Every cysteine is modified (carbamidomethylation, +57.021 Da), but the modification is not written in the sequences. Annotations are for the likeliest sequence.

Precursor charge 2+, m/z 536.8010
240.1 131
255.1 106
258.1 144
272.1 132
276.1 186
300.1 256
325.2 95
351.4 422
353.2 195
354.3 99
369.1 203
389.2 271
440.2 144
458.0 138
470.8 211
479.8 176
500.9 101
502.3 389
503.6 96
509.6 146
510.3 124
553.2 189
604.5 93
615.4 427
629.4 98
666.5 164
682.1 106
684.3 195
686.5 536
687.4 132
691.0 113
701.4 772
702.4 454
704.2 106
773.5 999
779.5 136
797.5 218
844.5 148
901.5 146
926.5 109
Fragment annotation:
mz,ion
258.1,y2-18
272.1,a5
276.1,y2
300.1,b5
369.1,b6-18
389.2,y3
440.2,b7-18
479.8,y10^2
502.3,y4
553.2,b8-18
615.4,y5
684.3,b9
686.5,y6
687.4,y6 iso1
773.5,y7
779.5,b10-18
797.5,b10
844.5,y8
901.5,y9
926.5,b11
Best match: GGGGASALLIEK [high, 99%]
Modifications: none; Molecular formula: C46H81N13O16; Calculated mass: 1071.5924 Da; Precursor error: -4.6 ppm; Share of listed intensity explained: 58%; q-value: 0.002; Species: Mus musculus; Neutral mass: 1071.587 Da; Order not fixed by the main ion series: none

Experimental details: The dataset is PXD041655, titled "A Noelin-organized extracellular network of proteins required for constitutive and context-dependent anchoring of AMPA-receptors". The study covers Mus musculus and Rattus norvegicus. Recorded for this sample: method: Orbitrap Elite, nanoLC-MS/MS, CID top-10, positive; genotype: wild type; treatment: affinity purification with anti-GluA1-4 antibody mix. Proteolysis was carried out with trypsin. Ions fragmented via CID. The fragment scans are low resolution (about ±0.5 m/z).